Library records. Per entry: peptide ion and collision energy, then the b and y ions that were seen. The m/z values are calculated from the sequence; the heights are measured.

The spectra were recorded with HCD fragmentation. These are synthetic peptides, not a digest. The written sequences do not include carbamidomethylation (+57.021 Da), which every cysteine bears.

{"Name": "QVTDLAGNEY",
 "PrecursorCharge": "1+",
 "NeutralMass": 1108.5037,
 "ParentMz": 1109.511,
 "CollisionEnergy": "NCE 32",
 "peak_list": [[228.1343, 100, "b2"], [329.1819, 45, "b3"], [444.2089, 90, "b4"], [553.2253, 32, "y5"], [557.2930, 90, "b5"]]}

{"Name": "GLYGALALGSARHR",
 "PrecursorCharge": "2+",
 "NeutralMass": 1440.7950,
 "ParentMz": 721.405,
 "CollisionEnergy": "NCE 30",
 "peak_list": [[175.1190, 100, "y1"], [312.1779, 30, "y2"], [434.2490, 20, "y8^2+"], [462.2347, 20, "b5"], [554.8203, 10, "y11^2+"], [636.3520, 30, "y12^2+"], [646.3559, 10, "b7"], [683.3696, 20, "y6"], [796.4537, 10, "y7"], [867.4908, 20, "y8"], [1130.6317, 20, "b12"], [1267.6906, 40, "b13"]]}

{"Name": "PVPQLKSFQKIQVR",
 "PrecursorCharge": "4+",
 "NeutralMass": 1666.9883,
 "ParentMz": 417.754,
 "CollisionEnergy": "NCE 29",
 "peak_list": [[175.1190, 5, "y1"], [197.1284, 10, "b2"], [258.1686, 2, "y4^2+"], [274.1874, 3, "y2"], [322.2161, 2, "y5^2+"], [386.2454, 1, "y6^2+"], [402.2459, 14, "y3"], [422.2398, 2, "b4"], [458.9454, 1, "y11^3+"], [459.7796, 2, "y7^2+"], [491.2963, 100, "y12^3+"], [503.2956, 11, "y8^2+"], [515.3300, 15, "y4"], [524.3191, 5, "y13^3+"], [567.3431, 7, "y9^2+"], [623.8851, 13, "y10^2+"], [643.4250, 6, "y5"], [687.9144, 7, "y11^2+"], [736.4408, 2, "y12^2+"], [771.4835, 2, "y6"], [1005.5840, 2, "y8"]]}

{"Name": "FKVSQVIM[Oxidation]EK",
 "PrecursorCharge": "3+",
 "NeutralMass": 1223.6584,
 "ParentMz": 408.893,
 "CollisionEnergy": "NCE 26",
 "peak_list": [[147.1128, 5, "y1"], [268.6411, 10, "y4^2+"], [276.1554, 10, "y2"], [276.1707, 10, "b2"], [295.6685, 7, "b5^2+"], [318.1753, 4, "y5^2+"], [345.2027, 2, "b6^2+"], [375.2391, 9, "b3"], [423.1908, 52, "y3"], [462.2711, 5, "b4"], [536.2748, 100, "y4"], [539.3022, 10, "y9^2+"], [590.3297, 28, "b5"], [635.3433, 32, "y5"], [689.3981, 10, "b6"], [763.4019, 1, "y6"], [850.4339, 3, "y7"]]}

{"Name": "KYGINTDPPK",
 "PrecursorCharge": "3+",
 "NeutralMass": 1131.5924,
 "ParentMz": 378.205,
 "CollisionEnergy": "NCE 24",
 "peak_list": [[147.1128, 5, "y1"], [171.1128, 7, "y3^2+"], [228.6263, 1, "y4^2+"], [244.1656, 18, "y2"], [279.1501, 2, "y5^2+"], [288.6606, 2, "b5^2+"], [292.1656, 4, "b2"], [339.1845, 2, "b6^2+"], [341.2183, 100, "y3"], [349.1870, 5, "b3"], [456.2453, 6, "y4"], [462.2711, 19, "b4"], [557.2930, 6, "y5"], [576.3140, 12, "b5"], [671.3359, 2, "y6"], [677.3617, 4, "b6"], [792.3887, 1, "b7"]]}

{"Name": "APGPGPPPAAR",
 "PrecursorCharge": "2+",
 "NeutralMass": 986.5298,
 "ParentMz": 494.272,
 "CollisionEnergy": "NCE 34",
 "peak_list": [[169.0972, 22, "b2"], [175.1190, 12, "y1"], [226.1186, 11, "b3"], [246.1561, 2, "y2"], [256.1530, 10, "y5^2+"], [304.6794, 84, "y6^2+"], [317.1932, 1, "y3"], [323.1714, 3, "b4"], [333.1901, 6, "y7^2+"], [380.1928, 8, "b5"], [381.7165, 91, "y8^2+"], [410.2272, 25, "y9^2+"], [414.2459, 16, "y4"], [458.7536, 60, "y10^2+"], [477.2456, 3, "b6"], [511.2987, 48, "y5"], [574.2984, 2, "b7"], [608.3515, 74, "y6"], [665.3729, 66, "y7"], [742.3882, 3, "b9"], [762.4257, 39, "y8"], [813.4254, 2, "b10"], [819.4471, 100, "y9"], [916.4999, 3, "y10"]]}

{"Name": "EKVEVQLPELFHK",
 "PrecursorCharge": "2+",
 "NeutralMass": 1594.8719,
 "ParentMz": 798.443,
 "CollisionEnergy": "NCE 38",
 "peak_list": [[147.1128, 18, "y1"], [258.1448, 38, "b2"], [284.1717, 84, "y2"], [357.2133, 63, "b3"], [431.2401, 32, "y3"], [486.2558, 12, "b4"], [544.3242, 23, "y4"], [585.3243, 6, "b5"], [673.3668, 5, "y5"], [733.9219, 2, "y12^2+"], [770.4196, 100, "y6"], [826.4669, 4, "b7"], [883.5036, 26, "y7"], [1011.5622, 12, "y8"], [1110.6306, 18, "y9"], [1239.6732, 22, "y10"], [1338.7416, 12, "y11"]]}

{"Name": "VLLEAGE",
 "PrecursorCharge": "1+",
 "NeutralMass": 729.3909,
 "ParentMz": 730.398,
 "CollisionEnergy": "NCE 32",
 "peak_list": [[148.0604, 12, "y1"], [205.0819, 29, "y2"], [213.1598, 100, "b2"], [276.1190, 23, "y3"], [326.2438, 37, "b3"], [405.1616, 11, "y4"], [455.2864, 21, "b4"], [518.2457, 8, "y5"], [526.3235, 6, "b5"], [583.3450, 3, "b6"], [631.3297, 2, "y6"]]}

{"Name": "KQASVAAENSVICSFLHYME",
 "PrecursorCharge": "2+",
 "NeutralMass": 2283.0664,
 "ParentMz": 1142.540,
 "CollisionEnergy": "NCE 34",
 "peak_list": [[148.0604, 28, "y1"], [257.1608, 37, "b2"], [328.1979, 39, "b3"], [415.2299, 23, "b4"], [514.2984, 37, "b5"], [543.2829, 17, "b11^2+"], [579.2231, 100, "y4"], [585.3355, 34, "b6"], [656.3726, 28, "b7"], [692.3073, 30, "y5"], [785.4152, 30, "b8"], [899.4581, 24, "b9"], [921.9620, 25, "b17^2+"], [986.4902, 23, "b10"], [1085.5586, 21, "b11"], [1086.4384, 28, "y8"], [1198.6426, 25, "b12"]]}

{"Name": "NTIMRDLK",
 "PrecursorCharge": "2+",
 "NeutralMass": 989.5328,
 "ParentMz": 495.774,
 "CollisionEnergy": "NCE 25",
 "peak_list": [[147.1128, 22, "y1"], [216.0979, 20, "b2"], [260.1969, 97, "y2"], [329.1819, 4, "b3"], [375.2238, 1, "y3"], [388.2284, 6, "y6^2+"], [438.7522, 12, "y7^2+"], [531.3250, 6, "y4"], [616.3235, 2, "b5"], [662.3654, 29, "y5"], [731.3505, 100, "b6"], [775.4495, 34, "y6"], [844.4346, 15, "b7"], [876.4971, 3, "y7"]]}

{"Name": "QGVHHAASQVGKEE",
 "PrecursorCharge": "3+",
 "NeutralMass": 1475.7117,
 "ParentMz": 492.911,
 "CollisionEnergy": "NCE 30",
 "peak_list": [[148.0604, 15, "y1"], [186.0873, 10, "b2"], [277.1030, 5, "y2"], [315.6590, 25, "b6^2+"], [351.1775, 30, "b7^2+"], [394.6935, 20, "b8^2+"], [405.1980, 10, "y3"], [422.2146, 5, "b4"], [458.7228, 30, "b9^2+"], [462.2195, 65, "y4"], [528.2595, 10, "y10^2+"], [559.2736, 10, "b5"], [561.2878, 50, "y5"], [596.7889, 25, "y11^2+"], [630.3107, 100, "b6"], [674.8339, 35, "y13^2+"], [701.3478, 15, "b7"], [776.3785, 15, "y7"], [788.3798, 15, "b8"], [916.4384, 10, "b9"], [918.4527, 5, "y9"]]}

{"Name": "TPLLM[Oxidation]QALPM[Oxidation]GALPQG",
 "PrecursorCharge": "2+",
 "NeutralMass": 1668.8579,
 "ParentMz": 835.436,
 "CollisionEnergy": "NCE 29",
 "peak_list": [[204.0979, 8, "y2"], [301.1506, 100, "y3"], [414.2347, 8, "y4"], [700.3698, 4, "b6"], [771.4069, 10, "b7"], [786.3815, 7, "y8"], [884.4910, 31, "b8"], [1185.6006, 1, "b11"], [1256.6377, 6, "b12"], [1369.7218, 13, "b13"]]}

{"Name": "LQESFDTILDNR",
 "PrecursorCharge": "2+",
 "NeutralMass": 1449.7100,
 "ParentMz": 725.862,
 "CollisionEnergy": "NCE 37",
 "peak_list": [[175.1190, 14, "y1"], [242.1499, 45, "b2"], [289.1619, 100, "y2"], [371.1925, 8, "b3"], [404.1888, 13, "y3"], [458.2245, 1, "b4"], [517.2729, 21, "y4"], [630.3569, 12, "y5"], [731.4046, 46, "y6"], [846.4316, 26, "y7"], [993.5000, 18, "y8"], [1080.5320, 37, "y9"], [1209.5746, 46, "y10"], [1337.6332, 1, "y11"]]}

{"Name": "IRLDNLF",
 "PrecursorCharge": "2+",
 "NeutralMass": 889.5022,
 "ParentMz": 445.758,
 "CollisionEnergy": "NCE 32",
 "peak_list": [[166.0863, 41, "y1"], [270.1924, 4, "b2"], [279.1703, 2, "y2"], [306.6768, 2, "b5^2+"], [498.3035, 24, "b4"], [612.3464, 100, "b5"], [725.4304, 18, "b6"]]}